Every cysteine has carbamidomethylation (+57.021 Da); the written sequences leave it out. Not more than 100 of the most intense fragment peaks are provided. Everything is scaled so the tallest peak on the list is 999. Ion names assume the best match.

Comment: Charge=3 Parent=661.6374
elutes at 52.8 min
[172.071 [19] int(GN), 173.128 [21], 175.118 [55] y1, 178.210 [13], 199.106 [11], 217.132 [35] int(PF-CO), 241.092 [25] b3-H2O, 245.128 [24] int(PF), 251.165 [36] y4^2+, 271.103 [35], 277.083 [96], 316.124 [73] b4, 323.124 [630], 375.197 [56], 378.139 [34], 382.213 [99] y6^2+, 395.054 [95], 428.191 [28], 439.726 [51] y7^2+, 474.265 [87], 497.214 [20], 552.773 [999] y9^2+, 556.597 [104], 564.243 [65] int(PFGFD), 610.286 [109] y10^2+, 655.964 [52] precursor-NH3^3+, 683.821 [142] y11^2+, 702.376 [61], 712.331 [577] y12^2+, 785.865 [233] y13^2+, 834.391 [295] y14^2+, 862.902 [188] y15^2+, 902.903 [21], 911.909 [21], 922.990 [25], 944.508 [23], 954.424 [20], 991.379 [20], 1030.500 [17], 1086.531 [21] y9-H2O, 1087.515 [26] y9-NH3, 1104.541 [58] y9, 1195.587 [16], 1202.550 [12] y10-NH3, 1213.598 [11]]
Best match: SGNGPFGFDPEDFDRVAR [confident]
Chemical formula: C87H123N25O29; Calculated monoisotopic mass: 1981.8919 Da; Mass error: -0.7 ppm; Matched intensity: 69%; Cleavages seen: 11 of 17; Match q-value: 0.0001; Source protein: Transmembrane protein (MSMEI_3598, I7GA82); Position in protein: 2-19; Species: Mycolicibacterium smegmatis; Measured neutral mass: 1981.890 Da; Stretches of unproven order: S1-N3, P10-E11, F13-D14, R15-A17

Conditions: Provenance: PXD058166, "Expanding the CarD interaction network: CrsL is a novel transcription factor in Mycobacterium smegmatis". The sample was prepared from Mycolicibacterium smegmatis. Digested with trypsin. Peptides were fragmented with HCD and the spectra were recorded on Orbitrap Fusion Lumos.